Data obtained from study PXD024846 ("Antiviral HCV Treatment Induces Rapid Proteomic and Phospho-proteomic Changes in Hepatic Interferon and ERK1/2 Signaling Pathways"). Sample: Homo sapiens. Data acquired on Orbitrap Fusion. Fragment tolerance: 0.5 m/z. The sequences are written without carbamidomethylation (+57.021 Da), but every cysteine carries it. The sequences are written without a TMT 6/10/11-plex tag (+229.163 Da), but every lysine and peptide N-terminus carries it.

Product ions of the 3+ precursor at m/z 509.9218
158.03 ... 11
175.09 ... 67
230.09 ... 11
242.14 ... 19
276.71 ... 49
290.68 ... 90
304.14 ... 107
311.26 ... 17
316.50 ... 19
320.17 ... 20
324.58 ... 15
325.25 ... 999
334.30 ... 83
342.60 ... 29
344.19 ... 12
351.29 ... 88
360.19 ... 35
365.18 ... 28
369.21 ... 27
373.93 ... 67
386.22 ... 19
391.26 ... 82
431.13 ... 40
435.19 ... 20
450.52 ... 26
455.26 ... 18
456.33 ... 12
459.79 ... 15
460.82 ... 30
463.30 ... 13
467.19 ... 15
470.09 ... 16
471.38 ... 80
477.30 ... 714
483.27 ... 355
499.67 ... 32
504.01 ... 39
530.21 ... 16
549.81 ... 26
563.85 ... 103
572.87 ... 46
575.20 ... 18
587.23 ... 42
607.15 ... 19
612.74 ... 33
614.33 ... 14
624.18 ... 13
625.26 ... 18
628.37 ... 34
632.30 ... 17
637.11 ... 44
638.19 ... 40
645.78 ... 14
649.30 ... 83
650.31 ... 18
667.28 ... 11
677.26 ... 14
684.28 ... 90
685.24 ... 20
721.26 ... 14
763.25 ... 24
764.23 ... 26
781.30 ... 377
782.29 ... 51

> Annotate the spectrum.
175.09	y1
290.68	b3^2+
304.14	y2
325.25	b4-H3PO4^2+
342.60	y6^2+
373.93	b5-H3PO4^2+
391.26	y7^2+
471.38	b6^2+
477.30	prec-H3PO4^3+
483.27	b2
563.85	b9-H3PO4^2+
587.23	y5
612.74	b9^2+
628.37	b10-H3PO4^2+
649.30	b4-H3PO4
650.31	b4-H3PO4 13C
684.28	y6
685.24	y6 13C
781.30	y7
782.29	y7 13C

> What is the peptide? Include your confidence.
RPPS(ph)PPGPEER
Probability: 99%

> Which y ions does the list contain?
y1, y2, y5, y6 and y7.

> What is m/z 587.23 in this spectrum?
m/z 587.23: y5, the last 5 residues (GPEER), charge 1+.